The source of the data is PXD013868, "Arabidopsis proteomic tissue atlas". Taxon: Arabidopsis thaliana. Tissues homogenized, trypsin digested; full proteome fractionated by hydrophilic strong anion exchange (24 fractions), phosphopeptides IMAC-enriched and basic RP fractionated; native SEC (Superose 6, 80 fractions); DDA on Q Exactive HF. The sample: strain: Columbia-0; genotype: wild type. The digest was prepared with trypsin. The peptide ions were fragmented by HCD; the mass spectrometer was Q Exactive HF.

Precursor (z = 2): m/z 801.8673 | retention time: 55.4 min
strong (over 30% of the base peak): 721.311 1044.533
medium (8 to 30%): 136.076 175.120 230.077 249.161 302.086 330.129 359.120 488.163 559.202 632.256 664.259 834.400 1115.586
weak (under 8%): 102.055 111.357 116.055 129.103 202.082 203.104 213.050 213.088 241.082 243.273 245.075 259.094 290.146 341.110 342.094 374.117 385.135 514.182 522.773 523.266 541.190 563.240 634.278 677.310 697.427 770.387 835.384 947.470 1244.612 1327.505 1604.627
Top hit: NDEEAPLISASGEDR
Estimated confidence: confident
Precursor error: +2.0 ppm
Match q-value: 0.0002
Assignments:
102.055  immonium E
175.120  y1
202.082  a2
213.050  b2-NH3
230.077  b2
241.082  internal EE-H2O
245.075  internal DE
259.094  internal EE
290.146  y2
330.129  internal EEA
341.110  b3-H2O
342.094  b3-NH3
359.120  b3
374.117  internal DEE
488.163  b4
522.773  y10 2+
541.190  b5-H2O
559.202  b5
563.240  y5
634.278  y6
721.311  y7
834.400  y8
947.470  y9
1044.533  y10
1115.586  y11
1244.612  y12